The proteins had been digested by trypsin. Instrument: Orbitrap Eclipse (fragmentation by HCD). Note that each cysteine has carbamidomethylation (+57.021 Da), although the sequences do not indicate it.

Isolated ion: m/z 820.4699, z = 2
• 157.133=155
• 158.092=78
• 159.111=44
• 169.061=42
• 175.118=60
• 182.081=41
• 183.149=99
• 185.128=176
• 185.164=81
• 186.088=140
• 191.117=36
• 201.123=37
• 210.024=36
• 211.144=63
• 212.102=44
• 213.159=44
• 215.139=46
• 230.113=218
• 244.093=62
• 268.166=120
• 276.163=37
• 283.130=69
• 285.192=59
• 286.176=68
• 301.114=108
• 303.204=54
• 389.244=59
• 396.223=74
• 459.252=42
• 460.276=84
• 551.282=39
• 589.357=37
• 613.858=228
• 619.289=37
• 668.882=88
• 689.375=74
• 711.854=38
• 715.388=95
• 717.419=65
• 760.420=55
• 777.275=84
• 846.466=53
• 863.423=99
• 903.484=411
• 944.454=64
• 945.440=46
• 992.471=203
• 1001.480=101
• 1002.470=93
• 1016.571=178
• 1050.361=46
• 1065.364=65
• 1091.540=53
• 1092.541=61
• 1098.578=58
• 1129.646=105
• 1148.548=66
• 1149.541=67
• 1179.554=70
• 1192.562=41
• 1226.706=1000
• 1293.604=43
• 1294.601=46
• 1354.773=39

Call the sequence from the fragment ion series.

The 2+ precursor at m/z 820.4699 corresponds to a neutral mass of 1638.925 Da.

y series | from C-terminus | start H2O + H+ (19.018):
y1 175.118: +156.100 = R
y2 276.163: +101.045 = T
y3 389.244: +113.081 = L/I
y5 589.357: +200.113 = a gap that could be L/I + S, or T + V
y6 717.419: +128.062 = Q
y7 846.466: +129.047 = E
y8 903.484: +57.018 = G
y9 1016.571: +113.087 = L/I
y10 1129.646: +113.075 = L/I
y11 1226.706: +97.060 = P
y12 1354.773: +128.067 = Q
Step from the last y ion to MH+: 285.16 = a gap that could be E + R, or V + W

The b series goes from the N-terminus, and its starting value is a proton (1.007):
b2 185.128: +184.121 = a gap that could be A + L/I
b3 286.176: +101.048 = T

Sequence with mass gaps: [184.121 Da]TQPLLGEQ[200.113 Da]LTR. Leu and Ile weigh the same, so both are written L.

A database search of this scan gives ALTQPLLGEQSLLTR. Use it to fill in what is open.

The gap of 184.121 is AL, calculated 184.121.
The gap of 200.113 is SL, calculated 200.116.
Peptide mass: 1638.930 Da (calculated).

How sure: 99%
Ion assignments: a2 at 157.133 | y1-NH3 at 158.092 | y1 at 175.118 | int PL-CO at 183.149 | b2 at 185.128 | int SL at 201.123 | int PL at 211.144 | int TQ-H2O at 212.102 | int LT at 215.139 | int TQ at 230.113 | b3-H2O at 268.166 | y2 at 276.163 | b3 at 286.176 | y3 at 389.244 | b4-H2O at 396.223 | y5 at 589.357 | y11++ at 613.858 | y12-H2O++ at 668.882 | y6 at 717.419 | y7 at 846.466 | y8 at 903.484 | y9 at 1016.571 | y10 at 1129.646 | y11 at 1226.706 | y12 at 1354.773